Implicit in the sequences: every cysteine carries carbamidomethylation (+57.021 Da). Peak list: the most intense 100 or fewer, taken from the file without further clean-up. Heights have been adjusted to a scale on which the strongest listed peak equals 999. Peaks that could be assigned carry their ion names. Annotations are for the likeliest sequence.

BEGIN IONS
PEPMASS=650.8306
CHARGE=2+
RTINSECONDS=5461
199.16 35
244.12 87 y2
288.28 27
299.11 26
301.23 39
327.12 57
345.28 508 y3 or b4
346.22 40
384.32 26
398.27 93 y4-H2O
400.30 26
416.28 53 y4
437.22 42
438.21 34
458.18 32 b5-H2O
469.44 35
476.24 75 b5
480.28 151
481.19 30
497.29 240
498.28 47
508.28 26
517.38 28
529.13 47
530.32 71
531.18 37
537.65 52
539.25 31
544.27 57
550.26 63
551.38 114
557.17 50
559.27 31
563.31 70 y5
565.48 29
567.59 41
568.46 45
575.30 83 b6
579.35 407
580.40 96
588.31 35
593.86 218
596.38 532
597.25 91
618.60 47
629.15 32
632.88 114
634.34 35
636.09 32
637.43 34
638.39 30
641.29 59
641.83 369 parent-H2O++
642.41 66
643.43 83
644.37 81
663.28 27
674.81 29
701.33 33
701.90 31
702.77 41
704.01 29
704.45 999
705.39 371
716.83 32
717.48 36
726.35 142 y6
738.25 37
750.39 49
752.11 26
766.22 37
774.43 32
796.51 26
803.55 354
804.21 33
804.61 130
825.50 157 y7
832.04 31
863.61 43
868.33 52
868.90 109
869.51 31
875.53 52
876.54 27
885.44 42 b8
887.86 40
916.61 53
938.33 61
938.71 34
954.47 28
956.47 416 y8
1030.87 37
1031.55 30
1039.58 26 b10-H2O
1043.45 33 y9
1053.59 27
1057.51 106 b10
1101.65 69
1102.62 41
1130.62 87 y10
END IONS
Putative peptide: GLSSMVYFATPK 98%
Chemical formula: C60H93N13O17S
Theoretical neutral mass: 1299.6533 Da
Share of listed intensity explained: 26%
Protein: Uncharacterized protein (AB1Y20_000007, A0AB34K992)
Location: 66-77
Observed mass: 1299.647 Da

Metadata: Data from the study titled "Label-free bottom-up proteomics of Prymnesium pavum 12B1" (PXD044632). Origin (species): Prymnesium parvum. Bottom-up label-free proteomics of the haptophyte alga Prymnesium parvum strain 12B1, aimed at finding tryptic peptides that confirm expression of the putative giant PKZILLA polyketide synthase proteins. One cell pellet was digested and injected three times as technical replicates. Recorded for this sample: strain: 12B1; material: lyophilized cell pellet; extract: tryptic peptides (urea/SDS lysate). The peptides come from proteins digested with trypsin. Spectra were recorded on Orbitrap Fusion using CID fragmentation. Fragment masses are of low resolution, good to about 0.5 m/z.